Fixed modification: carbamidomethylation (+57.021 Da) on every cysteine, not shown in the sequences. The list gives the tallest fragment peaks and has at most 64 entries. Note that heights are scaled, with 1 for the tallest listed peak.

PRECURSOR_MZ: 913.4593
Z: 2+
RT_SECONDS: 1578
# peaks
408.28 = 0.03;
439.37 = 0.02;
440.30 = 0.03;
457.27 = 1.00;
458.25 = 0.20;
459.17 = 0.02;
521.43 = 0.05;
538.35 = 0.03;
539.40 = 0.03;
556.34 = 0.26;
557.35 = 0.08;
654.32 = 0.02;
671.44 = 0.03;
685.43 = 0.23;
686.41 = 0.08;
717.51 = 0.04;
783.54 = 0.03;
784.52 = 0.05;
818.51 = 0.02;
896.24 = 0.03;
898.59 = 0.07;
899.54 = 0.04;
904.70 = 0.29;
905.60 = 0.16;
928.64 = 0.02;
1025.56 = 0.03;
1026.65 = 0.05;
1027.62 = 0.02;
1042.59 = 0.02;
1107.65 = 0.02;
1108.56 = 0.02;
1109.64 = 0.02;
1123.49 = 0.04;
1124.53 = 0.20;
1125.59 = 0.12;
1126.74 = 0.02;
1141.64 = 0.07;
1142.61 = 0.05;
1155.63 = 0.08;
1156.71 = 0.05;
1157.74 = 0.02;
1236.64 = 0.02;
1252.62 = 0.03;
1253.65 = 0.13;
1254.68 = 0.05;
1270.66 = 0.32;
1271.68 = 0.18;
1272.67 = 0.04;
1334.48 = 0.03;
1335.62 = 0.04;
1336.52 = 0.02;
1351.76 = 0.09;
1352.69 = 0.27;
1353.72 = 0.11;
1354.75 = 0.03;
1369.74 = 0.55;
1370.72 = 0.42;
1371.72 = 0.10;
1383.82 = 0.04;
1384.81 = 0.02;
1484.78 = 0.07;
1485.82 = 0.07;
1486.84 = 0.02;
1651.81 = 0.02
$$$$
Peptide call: QNVTIDEQNVEVPNAR
Match confidence: 99%
Calculated monoisotopic mass: 1824.8966 Da | Mass error: +4.1 ppm | Cleavages seen: 10 of 15 | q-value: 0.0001 | Neutral mass: 1824.904 Da | Residues the ladder does not order: Q1-V3, E11-V12, P13-A15
Explained peaks: 457.27 -> y4, 1369.74 -> b12, 1370.72 -> b12 iso1, 1270.66 -> y11, 904.70 -> parent-H2O++, 1352.69 -> b12-NH3, 556.34 -> y5 or b5, 685.43 -> y6, 458.25 -> y4 iso1, 1124.53 -> b10-NH3, 1271.68 -> y11 iso1, 1253.65 -> b11-NH3 or y11-NH3, 1125.59 -> b10-NH3 iso1, 1353.72 -> b12-NH3 iso1, 1351.76 -> b12-H2O, 1155.63 -> y10, 686.41 -> y6 iso1, 1485.82 -> y13 iso1, 1484.78 -> y13, 898.59 -> y8, 1141.64 -> b10, 1026.65 -> y9, 1156.71 -> y10 iso1, 784.52 -> y7, 1142.61 -> b10 iso1, 1383.82 -> y12, 899.54 -> y8 iso1, 671.44 -> b6, 1025.56 -> b9-NH3, 440.30 -> y4-NH3, 1027.62 -> y9 iso1, 1042.59 -> b9, 1384.81 -> y12 iso1, 439.37 -> y4-H2O, 928.64 -> b8, 654.32 -> b6-NH3, 1651.81 -> b15

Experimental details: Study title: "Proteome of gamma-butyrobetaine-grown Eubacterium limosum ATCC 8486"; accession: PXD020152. Material from Eubacterium limosum was analysed. Cleaved with trypsin. MS/MS acquired on Orbitrap Fusion. Expect fragment mass errors of up to 0.5 m/z.